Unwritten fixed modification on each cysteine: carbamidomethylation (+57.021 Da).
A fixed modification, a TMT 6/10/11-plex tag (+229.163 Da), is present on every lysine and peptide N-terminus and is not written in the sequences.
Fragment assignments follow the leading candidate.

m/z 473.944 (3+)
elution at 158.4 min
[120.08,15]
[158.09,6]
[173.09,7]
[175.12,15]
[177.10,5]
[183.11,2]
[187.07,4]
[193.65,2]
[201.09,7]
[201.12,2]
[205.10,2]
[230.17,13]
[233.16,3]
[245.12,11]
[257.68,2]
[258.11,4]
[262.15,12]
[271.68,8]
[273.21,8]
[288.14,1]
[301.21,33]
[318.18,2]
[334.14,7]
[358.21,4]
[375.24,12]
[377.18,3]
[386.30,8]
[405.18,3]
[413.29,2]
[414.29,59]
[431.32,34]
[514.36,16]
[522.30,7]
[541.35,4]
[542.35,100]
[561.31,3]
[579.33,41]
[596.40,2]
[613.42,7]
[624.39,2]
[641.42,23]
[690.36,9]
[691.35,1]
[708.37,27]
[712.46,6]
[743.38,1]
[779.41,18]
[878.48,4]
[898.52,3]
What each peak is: 120.08 [imm F], 158.09 [y1-NH3+], 173.09 [int AE-CO], 175.12 [y1+], 177.10 [int GF-CO], 183.11 [int IS-H2O], 187.07 [int EG], 201.09 [int AE], 201.12 [int IS], 205.10 [int GF], 230.17 [cleaved tag], 245.12 [y2-NH3+], 258.11 [int AEG], 262.15 [y2+], 273.21 [a1+], 301.21 [b1+], 318.18 [int GFI], 334.14 [int EGF], 358.21 [y3-NH3+], 375.24 [y3+], 386.30 [a2+], 405.18 [int AEGF], 414.29 [b2+], 514.36 [a3+], 522.30 [y4+], 542.35 [b3+], 561.31 [y5-H2O+], 579.33 [y5+], 613.42 [a4+], 624.39 [b4-NH3+], 641.42 [b4+], 690.36 [y6-H2O+], 708.37 [y6+], 712.46 [b5+], 779.41 [y7+], 878.48 [y8+], 898.52 [b7+]
Leading candidate: ALQVAEGFISR (0.99)
Modified residues: only the fixed ones | Elemental formula: C61[13C]4H107N16[15N]O18 | Intensity explained: 89% | Protein match: Macrophage-capping protein (CAPG, P40121) | Protein positions: 309-319 | Species: Homo sapiens | Measured neutral mass: 1418.810 Da | Order taken from the database: none

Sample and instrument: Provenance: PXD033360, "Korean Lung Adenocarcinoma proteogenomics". Source organism: Homo sapiens. Sample conditions: material: lung tissue; clinical group: never-smoker lung adenocarcinoma without EGFR or ALK alteration; extract: tryptic peptides, high-pH reversed-phase fraction, global proteome; fraction: 8. The proteins had been digested by trypsin. The spectra come from Q Exactive, and fragmentation was by HCD.